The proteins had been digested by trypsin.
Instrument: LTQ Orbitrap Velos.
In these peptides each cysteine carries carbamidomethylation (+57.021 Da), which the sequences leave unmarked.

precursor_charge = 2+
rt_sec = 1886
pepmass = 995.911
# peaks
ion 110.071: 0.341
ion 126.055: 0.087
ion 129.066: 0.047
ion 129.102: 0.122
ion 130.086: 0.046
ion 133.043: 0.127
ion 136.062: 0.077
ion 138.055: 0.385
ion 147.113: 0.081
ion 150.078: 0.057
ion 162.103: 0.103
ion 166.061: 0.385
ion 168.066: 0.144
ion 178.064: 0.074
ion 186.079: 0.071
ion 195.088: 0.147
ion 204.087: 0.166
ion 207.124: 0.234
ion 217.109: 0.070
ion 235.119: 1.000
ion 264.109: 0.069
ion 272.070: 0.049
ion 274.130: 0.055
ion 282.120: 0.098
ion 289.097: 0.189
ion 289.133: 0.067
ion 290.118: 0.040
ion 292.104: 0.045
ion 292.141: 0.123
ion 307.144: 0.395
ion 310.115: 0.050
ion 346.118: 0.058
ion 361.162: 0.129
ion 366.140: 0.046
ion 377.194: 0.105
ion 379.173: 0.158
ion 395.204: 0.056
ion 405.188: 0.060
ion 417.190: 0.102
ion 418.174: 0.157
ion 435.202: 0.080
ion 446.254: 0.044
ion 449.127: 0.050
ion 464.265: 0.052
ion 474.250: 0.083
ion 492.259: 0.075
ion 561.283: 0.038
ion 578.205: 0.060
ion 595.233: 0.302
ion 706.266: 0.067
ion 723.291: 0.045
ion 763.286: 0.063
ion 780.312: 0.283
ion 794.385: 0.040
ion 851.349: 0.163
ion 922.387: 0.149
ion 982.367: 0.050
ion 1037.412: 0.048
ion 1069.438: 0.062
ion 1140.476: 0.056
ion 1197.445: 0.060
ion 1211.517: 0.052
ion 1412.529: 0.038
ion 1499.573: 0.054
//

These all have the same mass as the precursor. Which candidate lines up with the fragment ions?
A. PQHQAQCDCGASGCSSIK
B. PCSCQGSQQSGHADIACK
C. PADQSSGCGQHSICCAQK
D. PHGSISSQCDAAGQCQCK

Answer: D
Matches among the b and y ions: 1 for A, 2 for B, 1 for C and 20 for D.

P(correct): 99%
Fragment matches:
- 147.113: y1
- 307.144: y2
- 435.202: y3
- 595.233: y4
- 723.291: y5
- 780.312: y6
- 851.349: y7
- 922.387: y8
- 1037.412: y9
- 1197.445: y10
- 1412.529: y12
- 1499.573: y13
- 235.119: b2
- 292.141: b3
- 379.173: b4
- 492.259: b5
- 794.385: b8
- 1069.438: b10
- 1140.476: b11
- 1211.517: b12
- 129.102: y1-H2O
- 130.086: y1-NH3
- 289.133: y2-H2O
- 290.118: y2-NH3
- 417.190: y3-H2O
- 418.174: y3-NH3
- 578.205: y4-NH3
- 706.266: y5-NH3
- 763.286: y6-NH3
- 217.109: b2-H2O
- 274.130: b3-H2O
- 361.162: b4-H2O
- 474.250: b5-H2O
- 561.283: b6-H2O
- 207.124: a2
- 464.265: a5
- 129.066: int AG
- 195.088: int HG
- 264.109: int HGS-H2O
- 282.120: int HGS
- 289.097: int QC
- 346.118: int GQC
- 395.204: int HGSI
- 449.127: int CQC
- 110.071: immonium H
- 133.043: immonium C(cam)